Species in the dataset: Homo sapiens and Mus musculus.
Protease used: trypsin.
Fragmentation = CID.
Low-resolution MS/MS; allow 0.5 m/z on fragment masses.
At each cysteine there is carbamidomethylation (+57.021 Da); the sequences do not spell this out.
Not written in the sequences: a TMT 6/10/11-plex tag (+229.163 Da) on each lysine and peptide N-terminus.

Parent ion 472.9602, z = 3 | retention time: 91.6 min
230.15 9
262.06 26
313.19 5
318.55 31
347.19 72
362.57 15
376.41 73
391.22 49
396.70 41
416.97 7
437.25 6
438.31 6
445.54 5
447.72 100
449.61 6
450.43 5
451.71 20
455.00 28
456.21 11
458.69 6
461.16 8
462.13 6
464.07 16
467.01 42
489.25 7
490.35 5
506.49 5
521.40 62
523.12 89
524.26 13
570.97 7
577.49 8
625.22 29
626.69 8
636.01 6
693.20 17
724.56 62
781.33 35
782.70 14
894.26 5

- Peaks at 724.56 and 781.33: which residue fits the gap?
  The residue mass of glycine (G) is 57.02, which matches the gap of 56.77.

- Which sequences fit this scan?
  QPGIVGLM(ox)K
Reliability: 99%

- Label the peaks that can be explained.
  376.41 = y1, 523.12 = y2, 262.06 = y2^2, 318.55 = y3^2, 693.20 = y4, 347.19 = y4^2, 396.70 = y5^2, 455.00 = b2, 625.22 = b4, 313.19 = b4^2, 724.56 = b5, 362.57 = b5^2, 781.33 = b6, 391.22 = b6^2, 894.26 = b7, 447.72 = b7^2, 521.40 = b8^2, 437.25 = b2-H2O, 467.01 = precursor-H2O^3, 524.26 = y2 13C

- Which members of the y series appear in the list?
  y1, y2, y3, y4 and y5.